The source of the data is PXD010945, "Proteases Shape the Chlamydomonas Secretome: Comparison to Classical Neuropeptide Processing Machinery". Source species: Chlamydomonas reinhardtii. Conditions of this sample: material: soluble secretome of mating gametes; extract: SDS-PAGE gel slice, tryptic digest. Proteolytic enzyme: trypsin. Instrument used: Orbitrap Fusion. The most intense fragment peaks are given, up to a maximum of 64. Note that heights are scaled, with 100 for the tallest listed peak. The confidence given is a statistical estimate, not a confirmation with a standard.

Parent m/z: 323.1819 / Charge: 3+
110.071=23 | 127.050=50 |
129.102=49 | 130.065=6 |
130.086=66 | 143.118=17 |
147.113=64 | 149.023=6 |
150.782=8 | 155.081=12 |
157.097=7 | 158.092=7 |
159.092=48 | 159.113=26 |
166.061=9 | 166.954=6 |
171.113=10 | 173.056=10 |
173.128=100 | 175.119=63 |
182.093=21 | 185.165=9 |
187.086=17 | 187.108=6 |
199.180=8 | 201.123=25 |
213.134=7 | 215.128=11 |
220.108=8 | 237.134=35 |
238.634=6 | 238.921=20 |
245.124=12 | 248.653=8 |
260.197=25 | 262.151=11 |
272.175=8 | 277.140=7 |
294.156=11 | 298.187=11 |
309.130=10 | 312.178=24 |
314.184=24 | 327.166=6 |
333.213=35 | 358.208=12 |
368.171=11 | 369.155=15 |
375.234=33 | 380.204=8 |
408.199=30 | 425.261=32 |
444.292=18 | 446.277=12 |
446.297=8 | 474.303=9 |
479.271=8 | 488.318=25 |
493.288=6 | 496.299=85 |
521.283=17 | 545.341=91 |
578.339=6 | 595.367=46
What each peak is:
y1: 175.119
y2: 312.178
y3: 425.261
y3(2+): 213.134
y4: 496.299
y4(2+): 248.653
y5: 595.367
y5(2+): 298.187
b2: 173.056
y1-17: 158.092
y4-17: 479.271
y5-17: 578.339
immonium H: 110.071
Sequence: GDSIVALHR, probability 99%
PTMs: none
Calculated mass: 966.5247 Da
Protein match: Pyruvate kinase (CHLRE_12g533550v5, A8IVR6)
Protein's organism: Chlamydomonas reinhardtii